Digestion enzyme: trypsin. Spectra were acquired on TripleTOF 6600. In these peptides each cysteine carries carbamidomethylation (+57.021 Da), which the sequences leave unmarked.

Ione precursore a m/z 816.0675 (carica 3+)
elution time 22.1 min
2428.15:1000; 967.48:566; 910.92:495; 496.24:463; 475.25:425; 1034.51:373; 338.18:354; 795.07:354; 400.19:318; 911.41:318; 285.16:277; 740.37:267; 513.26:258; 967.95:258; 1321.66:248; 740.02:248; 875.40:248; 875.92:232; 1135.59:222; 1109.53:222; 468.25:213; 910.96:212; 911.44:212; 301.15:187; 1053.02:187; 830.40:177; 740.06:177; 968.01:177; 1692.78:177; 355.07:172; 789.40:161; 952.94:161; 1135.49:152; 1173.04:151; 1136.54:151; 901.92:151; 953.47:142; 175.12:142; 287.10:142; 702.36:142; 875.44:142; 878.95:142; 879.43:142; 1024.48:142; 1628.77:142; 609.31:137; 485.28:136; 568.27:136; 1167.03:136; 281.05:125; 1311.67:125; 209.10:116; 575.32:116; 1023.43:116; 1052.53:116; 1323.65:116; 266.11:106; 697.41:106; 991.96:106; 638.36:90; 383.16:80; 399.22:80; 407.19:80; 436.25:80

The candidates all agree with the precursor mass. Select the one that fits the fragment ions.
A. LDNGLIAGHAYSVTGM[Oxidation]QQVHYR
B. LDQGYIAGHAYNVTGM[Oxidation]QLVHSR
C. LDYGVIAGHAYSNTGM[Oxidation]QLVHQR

LDNGLIAGHAYSVTGM[Oxidation]QQVHYR (A).

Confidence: 99%
Annotated peaks: y1 at 175.12 | y2 at 338.18 | y3 at 475.25 | y5 at 702.36 | y9++ at 568.27 | y11 at 1321.66 | y14 at 1692.78 | y15++ at 875.40 | y16++ at 910.92 | y17++ at 967.48 | y19++ at 1052.53 | y20++ at 1109.53 | b4 at 400.19 | b5 at 513.26 | b13 at 1311.67 | b21++ at 1136.54 | y16-H2O++ at 901.92 | b4-NH3 at 383.16 | b5-NH3 at 496.24 | b6-NH3 at 609.31 | int. NGL at 285.16